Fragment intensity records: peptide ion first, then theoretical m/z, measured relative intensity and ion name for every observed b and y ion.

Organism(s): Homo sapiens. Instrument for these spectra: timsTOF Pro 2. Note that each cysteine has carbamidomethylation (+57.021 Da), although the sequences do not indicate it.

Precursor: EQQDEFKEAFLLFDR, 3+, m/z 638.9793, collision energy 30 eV
332.195 | 33 = y(5)^2
405.729 | 61 = y(6)^2
437.214 | 100 = y(3)
517.725 | 30 = b(8)^2
550.298 | 45 = y(4)
569.816 | 36 = y(9)^2
630.237 | 42 = b(5)
663.382 | 59 = y(5)
683.320 | 55 = b(11)^2
707.872 | 33 = y(11)^2
765.385 | 39 = y(12)^2
777.305 | 17 = b(6)
810.451 | 37 = y(6)
829.415 | 45 = y(13)^2
881.488 | 52 = y(7)
1010.531 | 31 = y(8)
1105.480 | 35 = b(9)
1138.625 | 7 = y(9)
1252.548 | 45 = b(10)

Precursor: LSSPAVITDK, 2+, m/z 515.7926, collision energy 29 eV
363.187 | 27 = y(3)
456.245 | 17 = b(5)
476.271 | 30 = y(4)
555.314 | 32 = b(6)
575.340 | 42 = y(5)
646.377 | 48 = y(6)
743.430 | 100 = y(7)
769.445 | 16 = b(8)
830.462 | 62 = y(8)
917.494 | 52 = y(9)

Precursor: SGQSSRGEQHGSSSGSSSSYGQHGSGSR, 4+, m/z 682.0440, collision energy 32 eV
463.226 | 78 = y(5)
474.718 | 79 = y(9)^2
556.247 | 100 = b(11)^2
600.285 | 37 = y(6)
720.809 | 56 = y(15)^2
785.365 | 31 = y(8)
789.349 | 61 = b(8)
836.351 | 65 = y(18)^2
917.407 | 45 = b(9)
999.413 | 50 = b(21)^2
1035.460 | 52 = y(10)
1063.442 | 51 = b(22)^2

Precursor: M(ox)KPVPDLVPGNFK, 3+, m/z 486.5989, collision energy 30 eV
281.653 | 19 = y(5)^2
294.181 | 26 = y(2)
373.190 | 28 = b(3)
399.215 | 38 = b(7)^2
408.224 | 22 = y(3)
465.246 | 24 = y(4)
472.259 | 23 = b(4)
562.298 | 100 = y(5)
569.312 | 32 = b(5)
656.342 | 21 = b(12)^2
661.367 | 11 = y(6)
684.339 | 59 = b(6)
774.451 | 14 = y(7)
797.423 | 10 = b(7)
889.478 | 13 = y(8)
896.491 | 10 = b(8)
986.531 | 19 = y(9)

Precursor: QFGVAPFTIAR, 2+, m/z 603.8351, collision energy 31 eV
333.156 | 67 = b(3)
460.288 | 62 = y(4)
607.356 | 69 = y(5)
704.409 | 83 = y(6)
775.446 | 100 = y(7)
874.515 | 28 = y(8)
931.536 | 27 = y(9)
1078.604 | 32 = y(10)

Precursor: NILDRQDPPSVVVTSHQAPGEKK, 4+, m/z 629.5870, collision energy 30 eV
275.208 | 18 = y(2)
341.218 | 10 = b(3)
428.220 | 34 = b(7)^2
447.743 | 50 = y(8)^2
461.272 | 38 = y(4)
476.746 | 48 = b(8)^2
491.259 | 35 = y(9)^2
541.783 | 52 = y(10)^2
558.325 | 22 = y(5)
568.788 | 33 = b(10)^2
591.317 | 12 = y(11)^2
612.346 | 22 = b(5)
629.362 | 5 = y(6)
640.852 | 34 = y(12)^2
690.386 | 51 = y(13)^2
733.902 | 100 = y(14)^2
740.405 | 18 = b(6)
757.420 | 28 = y(7)
782.428 | 68 = y(15)^2
830.954 | 94 = y(16)^2
855.432 | 49 = b(7)
888.468 | 36 = y(17)^2
894.479 | 16 = y(8)
952.485 | 23 = b(8)
981.511 | 31 = y(9)
1082.559 | 27 = y(10)
1136.569 | 11 = b(10)
1181.627 | 18 = y(11)
1280.696 | 13 = y(12)

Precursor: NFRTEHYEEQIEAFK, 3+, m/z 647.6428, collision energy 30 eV
294.181 | 28 = y(2)
365.218 | 71 = y(3)
393.188 | 53 = b(6)^2
474.720 | 95 = b(7)^2
494.261 | 39 = y(4)
497.248 | 44 = y(8)^2
519.267 | 45 = b(4)
539.241 | 63 = b(8)^2
578.780 | 61 = y(9)^2
603.762 | 63 = b(9)^2
607.345 | 22 = y(5)
647.309 | 44 = y(10)^2
648.310 | 100 = b(5)
667.792 | 54 = b(10)^2
724.334 | 41 = b(11)^2
735.404 | 43 = y(6)
785.369 | 37 = b(6)
788.855 | 37 = b(12)^2
824.374 | 39 = b(13)^2
840.405 | 50 = y(13)^2
864.446 | 46 = y(7)
897.908 | 50 = b(14)^2
948.432 | 36 = b(7)
993.489 | 8 = y(8)
1077.475 | 8 = b(8)
1156.552 | 24 = y(9)

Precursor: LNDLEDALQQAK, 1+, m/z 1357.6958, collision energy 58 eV
474.267 | 25 = y(4)
585.288 | 30 = b(5)
658.388 | 100 = y(6)
771.352 | 6 = b(7)
773.415 | 25 = y(7)
884.436 | 11 = b(8)
1012.495 | 41 = b(9)
1015.542 | 34 = y(9)
1130.569 | 28 = y(10)
1140.553 | 24 = b(10)
1211.590 | 23 = b(11)

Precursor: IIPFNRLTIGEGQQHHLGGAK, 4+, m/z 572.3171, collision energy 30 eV
218.150 | 25 = y(2)
227.175 | 26 = b(2)
275.171 | 43 = y(3)
332.193 | 67 = y(4)
424.230 | 35 = y(8)^2
445.277 | 47 = y(5)
488.260 | 36 = y(9)^2
516.770 | 100 = y(10)^2
582.336 | 69 = y(6)
585.340 | 17 = b(5)
609.802 | 27 = y(12)^2
666.344 | 75 = y(13)^2
716.868 | 46 = y(14)^2
719.395 | 38 = y(7)
720.404 | 51 = b(13)^2
784.433 | 7 = b(14)^2
847.453 | 32 = y(8)
851.461 | 33 = y(16)^2
908.482 | 37 = y(17)^2
975.512 | 45 = y(9)
982.016 | 56 = y(18)^2
1032.533 | 13 = y(10)
1070.574 | 6 = b(20)^2
1161.576 | 32 = y(11)
1218.597 | 6 = y(12)
1545.813 | 14 = y(15)

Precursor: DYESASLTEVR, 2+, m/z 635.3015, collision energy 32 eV
274.187 | 21 = y(2)
403.230 | 23 = y(3)
408.140 | 24 = b(3)
495.172 | 25 = b(4)
504.278 | 47 = y(4)
566.209 | 19 = b(5)
617.362 | 29 = y(5)
653.241 | 28 = b(6)
704.394 | 33 = y(6)
766.325 | 19 = b(7)
775.431 | 98 = y(7)
862.463 | 100 = y(8)
867.373 | 18 = b(8)
991.505 | 32 = y(9)
1154.569 | 14 = y(10)

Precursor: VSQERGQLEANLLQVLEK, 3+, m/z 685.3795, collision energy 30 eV
389.239 | 36 = y(3)
393.199 | 50 = b(7)^2
488.308 | 17 = y(4)
514.262 | 85 = b(9)^2
606.802 | 67 = b(11)^2
616.366 | 64 = y(5)
663.344 | 40 = b(12)^2
729.451 | 92 = y(6)
783.915 | 56 = b(14)^2
785.390 | 37 = b(7)
842.535 | 60 = y(7)
870.486 | 40 = y(15)^2
898.474 | 28 = b(8)
934.515 | 100 = y(16)^2
956.578 | 40 = y(8)
978.031 | 42 = y(17)^2
1027.517 | 31 = b(9)
1027.615 | 40 = y(9)
1098.554 | 32 = b(10)
1156.657 | 25 = y(10)
1269.741 | 40 = y(11)
1325.681 | 35 = b(12)